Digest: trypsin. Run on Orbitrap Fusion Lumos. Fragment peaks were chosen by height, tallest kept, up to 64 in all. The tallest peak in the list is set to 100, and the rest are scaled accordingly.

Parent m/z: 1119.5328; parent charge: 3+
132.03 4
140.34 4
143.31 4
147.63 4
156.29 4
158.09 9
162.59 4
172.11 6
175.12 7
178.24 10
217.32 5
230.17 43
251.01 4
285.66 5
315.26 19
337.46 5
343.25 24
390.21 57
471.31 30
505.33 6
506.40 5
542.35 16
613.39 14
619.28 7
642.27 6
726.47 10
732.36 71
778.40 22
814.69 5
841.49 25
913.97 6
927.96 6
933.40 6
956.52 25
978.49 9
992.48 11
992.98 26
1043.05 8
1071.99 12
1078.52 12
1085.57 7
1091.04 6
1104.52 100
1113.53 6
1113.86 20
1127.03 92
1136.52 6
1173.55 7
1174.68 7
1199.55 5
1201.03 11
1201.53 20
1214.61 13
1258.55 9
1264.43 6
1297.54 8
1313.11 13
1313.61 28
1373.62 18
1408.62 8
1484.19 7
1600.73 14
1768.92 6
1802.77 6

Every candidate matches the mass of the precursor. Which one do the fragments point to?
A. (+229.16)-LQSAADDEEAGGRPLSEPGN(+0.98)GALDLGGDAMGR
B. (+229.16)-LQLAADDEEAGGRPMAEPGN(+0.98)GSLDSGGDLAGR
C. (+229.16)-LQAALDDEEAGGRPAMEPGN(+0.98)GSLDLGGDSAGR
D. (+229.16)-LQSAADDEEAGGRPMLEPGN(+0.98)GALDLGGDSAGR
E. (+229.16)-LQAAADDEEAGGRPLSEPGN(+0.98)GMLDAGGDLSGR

C.

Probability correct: 0.99
Peaks accounted for: y1 = 175.12, y4 = 390.21, y7 = 619.28, y8 = 732.36, y12 = 1104.52, y15 = 1373.62, y23++ = 1071.99, y24++ = 1136.52, y25++ = 1201.03, y26++ = 1258.55, b1 = 343.25, b2 = 471.31, b3 = 542.35, b4 = 613.39, b5 = 726.47, b6 = 841.49, b7 = 956.52, b8 = 1085.57, b9 = 1214.61, b13++ = 778.40, b16++ = 927.96, b17++ = 992.48, b20++ = 1127.03, b24++ = 1313.11, b28++ = 1484.19, y1-NH3 = 158.09, y13-H2O = 1201.53, a1 = 315.26, parent-H2O+++ = 1113.53, parent-NH3+++ = 1113.86, cleaved tag = 230.17, b17++ M+1 = 992.98, b24++ M+1 = 1313.61